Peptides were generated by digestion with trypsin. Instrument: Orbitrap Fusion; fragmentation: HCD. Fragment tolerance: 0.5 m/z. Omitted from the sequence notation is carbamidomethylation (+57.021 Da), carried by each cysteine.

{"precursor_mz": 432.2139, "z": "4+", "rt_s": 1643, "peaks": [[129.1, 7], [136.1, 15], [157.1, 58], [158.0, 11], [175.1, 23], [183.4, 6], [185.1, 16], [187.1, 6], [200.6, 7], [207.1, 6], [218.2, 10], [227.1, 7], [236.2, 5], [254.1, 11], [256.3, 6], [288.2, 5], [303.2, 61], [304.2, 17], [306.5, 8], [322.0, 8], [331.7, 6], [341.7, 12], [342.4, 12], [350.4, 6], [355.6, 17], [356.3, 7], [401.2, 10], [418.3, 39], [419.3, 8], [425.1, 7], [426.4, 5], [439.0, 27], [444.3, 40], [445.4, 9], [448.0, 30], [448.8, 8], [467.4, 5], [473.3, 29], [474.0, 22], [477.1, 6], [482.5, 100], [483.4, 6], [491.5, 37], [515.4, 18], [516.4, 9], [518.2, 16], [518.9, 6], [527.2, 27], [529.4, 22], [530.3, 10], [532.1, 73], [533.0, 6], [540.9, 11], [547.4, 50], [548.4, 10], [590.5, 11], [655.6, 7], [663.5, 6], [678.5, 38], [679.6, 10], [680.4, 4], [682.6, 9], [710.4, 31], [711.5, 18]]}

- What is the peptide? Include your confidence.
  #1 MRDGIHPSSVVEDGAR, probability 99%

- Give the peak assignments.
    303.2 y3
  157.1 y1-H2O
  547.4 y5
  418.3 y4
  491.5 b9++
  710.4 b6
  448.0 b8++
  439.0 b8-H2O++
  175.1 y1
  711.5 b6 isotope
  540.9 b10++
  590.5 b11++
  401.2 y4-NH3
  548.4 y5 isotope
  419.3 y4 isotope
  288.2 b2

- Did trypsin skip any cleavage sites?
  Missed sites: 1, after R2.